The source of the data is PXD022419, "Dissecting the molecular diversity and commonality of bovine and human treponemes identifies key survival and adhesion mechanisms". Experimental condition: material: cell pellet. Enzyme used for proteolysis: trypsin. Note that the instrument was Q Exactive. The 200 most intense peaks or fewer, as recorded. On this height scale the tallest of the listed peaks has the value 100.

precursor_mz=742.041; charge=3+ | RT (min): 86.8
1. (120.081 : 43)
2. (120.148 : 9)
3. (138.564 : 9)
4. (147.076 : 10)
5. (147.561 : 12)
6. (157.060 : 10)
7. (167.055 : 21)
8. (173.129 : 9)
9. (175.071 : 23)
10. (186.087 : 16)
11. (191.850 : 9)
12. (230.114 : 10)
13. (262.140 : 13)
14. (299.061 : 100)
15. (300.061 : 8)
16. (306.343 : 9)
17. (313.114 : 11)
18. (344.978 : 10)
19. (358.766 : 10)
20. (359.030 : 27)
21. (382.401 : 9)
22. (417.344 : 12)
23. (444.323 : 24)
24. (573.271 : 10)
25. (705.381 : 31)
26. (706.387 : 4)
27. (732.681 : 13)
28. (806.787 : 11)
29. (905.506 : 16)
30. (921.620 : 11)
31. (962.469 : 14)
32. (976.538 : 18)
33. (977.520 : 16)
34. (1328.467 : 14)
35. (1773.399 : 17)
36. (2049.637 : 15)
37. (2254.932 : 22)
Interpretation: SSSSIEEMVANIASITQTIDK
Match confidence: 90%
Molecular formula: C92H158N24O37S
Share of listed intensity explained: 20%
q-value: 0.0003
Order not shown by the fragments: S3-I12, S14-I15, T16-I19, D20-K21
Marked peaks: 147.076 = a2, 157.060 = b2-H2O, 175.071 = b2, 262.140 = y2, 705.381 = y6, 706.387 = y6 iso1, 905.506 = y8, 976.538 = y9